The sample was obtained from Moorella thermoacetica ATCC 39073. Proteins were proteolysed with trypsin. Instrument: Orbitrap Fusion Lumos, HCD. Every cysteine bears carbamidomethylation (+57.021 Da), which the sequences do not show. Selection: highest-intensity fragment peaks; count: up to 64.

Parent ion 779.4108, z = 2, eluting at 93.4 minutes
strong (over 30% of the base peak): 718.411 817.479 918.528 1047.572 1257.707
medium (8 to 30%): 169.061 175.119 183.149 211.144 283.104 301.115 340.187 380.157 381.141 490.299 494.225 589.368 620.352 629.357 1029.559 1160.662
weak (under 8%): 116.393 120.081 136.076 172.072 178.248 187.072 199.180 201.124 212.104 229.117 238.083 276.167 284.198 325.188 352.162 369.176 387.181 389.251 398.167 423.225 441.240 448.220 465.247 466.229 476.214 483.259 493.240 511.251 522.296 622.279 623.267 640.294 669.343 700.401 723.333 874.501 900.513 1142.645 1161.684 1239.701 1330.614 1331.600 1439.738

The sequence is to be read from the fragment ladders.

The neutral mass of the precursor (m/z 779.4108, 2+) is 1556.807 Da.

y series, C-terminal end first, starting from the mass of water plus a proton (19.018):
y1 175.119: +156.101 = R
y2 276.167: +101.048 = T
y3 389.251: +113.084 = L/I
y4 490.299: +101.048 = T
y5 589.368: +99.069 = V
y6 718.411: +129.043 = E
y7 817.479: +99.068 = V
y8 918.528: +101.049 = T
y9 1047.572: +129.044 = E
y10 1160.662: +113.090 = L/I
y11 1257.707: +97.045 = P
Spacing between the final y ion and MH+: 300.11 = perhaps H + Y, or N + W (order unknown)

From a start of one proton (1.007), the b ions read from the N-terminal end:
b ion 187.072: +186.065 = perhaps W, or A + D, or E + G (order unknown)
b ion 301.115: +114.043 = N
b ion 398.167: +97.052 = P
b ion 511.251: +113.084 = L/I
b ion 640.294: +129.043 = E

Reading, N- to C-terminus: <gap 186.065>NPLETVEVTLTR (unresolved stretches are given as masses). L = Leu or Ile.

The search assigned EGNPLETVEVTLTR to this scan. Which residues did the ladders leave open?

186.065 = EG (calculated 186.064)
Peptide mass: 1556.805 Da (calculated).

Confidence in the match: firm, 99%
Peak annotations: b2-H2O at 169.061 | int GN at 172.072 | y1 at 175.119 | int PL-CO at 183.149 | b2 at 187.072 | int TV at 201.124 | int PL at 211.144 | int NP at 212.104 | int VE at 229.117 | y2 at 276.167 | b3-H2O at 283.104 | b3 at 301.115 | int NPL at 325.188 | int PLE at 340.187 | b4-H2O at 380.157 | b4-NH3 at 381.141 | y3 at 389.251 | b4 at 398.167 | a5 at 483.259 | y4 at 490.299 | b5-H2O at 493.240 | b5-NH3 at 494.225 | b5 at 511.251 | y5 at 589.368 | y11-H2O^2 at 620.352 | b6-H2O at 622.279 | b6-NH3 at 623.267 | y11^2 at 629.357 | b6 at 640.294 | int PLETVE at 669.343 | y6-H2O at 700.401 | y6 at 718.411 | b7-H2O at 723.333 | y7 at 817.479 | y8-H2O at 900.513 | y8 at 918.528 | y9-H2O at 1029.559 | y9 at 1047.572 | y10-H2O at 1142.645 | y10 at 1160.662 | y11-H2O at 1239.701 | y11 at 1257.707